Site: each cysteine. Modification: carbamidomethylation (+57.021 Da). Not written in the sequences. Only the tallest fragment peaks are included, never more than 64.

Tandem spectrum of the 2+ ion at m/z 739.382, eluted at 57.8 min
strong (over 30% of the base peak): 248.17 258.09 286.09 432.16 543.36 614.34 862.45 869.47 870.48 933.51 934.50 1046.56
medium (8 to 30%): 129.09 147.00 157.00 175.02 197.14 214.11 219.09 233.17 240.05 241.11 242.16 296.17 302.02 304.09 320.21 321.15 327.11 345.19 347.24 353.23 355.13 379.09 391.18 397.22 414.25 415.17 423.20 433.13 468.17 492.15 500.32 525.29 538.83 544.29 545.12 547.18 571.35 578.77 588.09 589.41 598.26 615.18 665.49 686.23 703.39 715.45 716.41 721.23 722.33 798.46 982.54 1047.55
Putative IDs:
  SSEQIAM(+15.99)TAPVVTK [high, 99%]
Molecular formula: C62H108N16O23S; Backbone bonds with an ion: 10 of 13; Protein: SOUL heme-binding family protein (A0A3Q7IMP4); Position in protein: 83-96; Protein's organism: Solanum lycopersicum; Order taken from the database: P10-V11, T13-K14
What each peak is:
mz,ion
129.09,y1-H2O
147.00,a2 or y1
157.00,b2-H2O
175.02,b2
248.17,y2
286.09,b3-H2O
304.09,b3
347.24,y3
414.25,b4-H2O
432.16,b4
433.13,b4 iso1
525.29,y5-H2O
543.36,y5
544.29,y5 iso1
598.26,b6-H2O
614.34,y6
615.18,y6 iso1
715.45,y7
862.45,y8
933.51,y9
934.50,y9 iso1
1046.56,y10
1047.55,y10 iso1

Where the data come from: The sample originates from Solanum lycopersicum. Recorded for this sample: strain: Micro-Tom; material: fruit plastoglobules. Digestion protease: trypsin. Instrument used: Orbitrap Exploris 480. Fragment tolerance: 0.5 m/z.